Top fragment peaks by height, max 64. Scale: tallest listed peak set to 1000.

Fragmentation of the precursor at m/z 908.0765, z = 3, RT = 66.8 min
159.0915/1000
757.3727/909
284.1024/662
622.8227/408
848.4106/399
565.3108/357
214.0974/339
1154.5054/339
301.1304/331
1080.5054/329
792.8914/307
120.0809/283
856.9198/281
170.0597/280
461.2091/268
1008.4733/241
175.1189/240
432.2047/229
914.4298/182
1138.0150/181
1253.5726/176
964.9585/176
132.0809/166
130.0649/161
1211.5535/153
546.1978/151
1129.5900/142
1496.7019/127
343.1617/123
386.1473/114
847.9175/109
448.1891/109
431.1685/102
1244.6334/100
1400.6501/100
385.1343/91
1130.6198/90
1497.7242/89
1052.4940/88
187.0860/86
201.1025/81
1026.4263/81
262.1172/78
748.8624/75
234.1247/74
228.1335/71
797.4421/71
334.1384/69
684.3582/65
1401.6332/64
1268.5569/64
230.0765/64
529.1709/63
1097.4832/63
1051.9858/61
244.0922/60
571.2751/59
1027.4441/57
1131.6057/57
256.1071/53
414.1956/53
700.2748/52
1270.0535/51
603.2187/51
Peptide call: WNFDGSSTDQAPGDDSEVILRPC[Carbamidomethyl]R [very strong]
Chemical formula: C114H172N34O42S; Share of listed intensity explained: 71%; Cleavages seen: 15 of 23; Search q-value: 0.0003; Precursor neutral mass: 2721.208 Da; Stretches of unproven order: P12-D14, S16-R21, P22-C23
Assignments: 159.0915 -> immonium W; 757.3727 -> y13(2+); 284.1024 -> b2-NH3; 622.8227 -> y10(2+); 848.4106 -> y15-NH3(2+); 565.3108 -> y9(2+); 301.1304 -> b2; 1080.5054 -> y20(2+); 792.8914 -> y14(2+); 120.0809 -> immonium F; 856.9198 -> y15(2+); 1008.4733 -> y18(2+); 175.1189 -> y1; 432.2047 -> y3; 914.4298 -> y16(2+); 1138.0150 -> y21(2+); 964.9585 -> y17(2+); 1211.5535 -> y22(2+); 546.1978 -> b4-NH3; 1496.7019 -> y13-NH3; 847.9175 -> y15-H2O(2+); 448.1891 -> b3; 431.1685 -> b3-NH3; 1244.6334 -> y10; 385.1343 -> internal-PGDD; 1052.4940 -> y19(2+) 13C; 262.1172 -> internal-NF; 748.8624 -> y13-NH3(2+); 234.1247 -> internal-NF-CO; 797.4421 -> y6-NH3; 684.3582 -> y5-NH3; 1268.5569 -> y23(2+); 1051.9858 -> y19(2+); 244.0922 -> internal-DQ; 571.2751 -> y4-NH3; 603.2187 -> b5-NH3
Probably mixed in: LNDAFVGASSYLDGNDR, charge 2, m/z 907.42; its peaks: 228.1335 -> b2; 343.1617 -> b3; 414.1956 -> b4; 461.2091 -> y4; 1097.4832 -> y10; 1154.5054 -> y11; 1253.5726 -> y12

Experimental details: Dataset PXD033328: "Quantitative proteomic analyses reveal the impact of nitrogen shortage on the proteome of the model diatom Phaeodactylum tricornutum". The material is from Phaeodactylum tricornutum. 20 µg protein stacked in NuPAGE gel, in-gel trypsin digestion, tip-based strong cation exchange into 4 fractions, C18 desalting; nanoLC (Reprosil C18, 140 min gradient) on Q Exactive HF, data-dependent MS/MS. Recorded for this sample: strain: Pt1 CCMP2561; material: cells; time: 7 days. The proteins underwent trypsin digestion. The instrument in this experiment was Q Exactive HF; ions were fragmented by HCD.